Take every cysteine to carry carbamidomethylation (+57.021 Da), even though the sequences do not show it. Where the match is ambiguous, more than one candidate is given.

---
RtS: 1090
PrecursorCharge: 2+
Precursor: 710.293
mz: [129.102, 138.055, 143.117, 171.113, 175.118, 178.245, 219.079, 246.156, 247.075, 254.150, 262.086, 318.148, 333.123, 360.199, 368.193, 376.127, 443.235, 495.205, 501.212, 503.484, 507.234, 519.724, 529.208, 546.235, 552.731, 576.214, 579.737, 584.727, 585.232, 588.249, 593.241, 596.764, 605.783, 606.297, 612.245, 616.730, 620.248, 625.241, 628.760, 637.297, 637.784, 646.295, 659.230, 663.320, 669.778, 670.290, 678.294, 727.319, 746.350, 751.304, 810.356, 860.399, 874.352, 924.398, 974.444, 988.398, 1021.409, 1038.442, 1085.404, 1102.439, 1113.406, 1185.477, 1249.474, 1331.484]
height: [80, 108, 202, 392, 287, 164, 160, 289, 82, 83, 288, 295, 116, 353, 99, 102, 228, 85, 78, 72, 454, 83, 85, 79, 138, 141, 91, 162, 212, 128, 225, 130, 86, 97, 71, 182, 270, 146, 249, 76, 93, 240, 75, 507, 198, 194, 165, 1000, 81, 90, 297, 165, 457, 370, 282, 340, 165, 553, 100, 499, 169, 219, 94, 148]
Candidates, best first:
* VAM(ox)NNM(ox)GYMNSR - firm
Mods: oxidation on M3 and oxidation on M6
Molecular formula: C55H90N18O20S3
Backbone bonds with an ion: 8 of 11
Source protein: Bacterial surface antigen (D15) domain-containing protein (CTM58_10435, A0A2M8TQE4)
Precursor neutral mass: 1418.571 Da
Order not fixed by the main ion series: V1-A2, M9-S11
Explained peaks:
143.117,a2
171.113,b2
175.118,y1
254.150,b3-CH4SO
318.148,b3
333.123,AM(ox)N internal
368.193,b4-CH4SO
376.127,M(ox)NN internal
507.234,y4
529.208,b5-NH3
546.235,b5
593.241,y10-CH4SO++
616.730,y10-NH3++
625.241,y10++
670.290,y5
678.294,precursor-CH4SO++
727.319,y6
810.356,y7-CH4SO
874.352,y7
924.398,y8-CH4SO
988.398,y8
1038.442,y9-CH4SO
1085.404,y9-NH3
1102.439,y9
1185.477,y10-CH4SO
1249.474,y10

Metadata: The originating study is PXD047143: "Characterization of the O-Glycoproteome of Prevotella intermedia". Species: Prevotella intermedia ATCC 25611 = DSM 20706. Sample details: strain: ATCC 25611. Proteolysis: trypsin. Mass spectrometer: Orbitrap Fusion Lumos.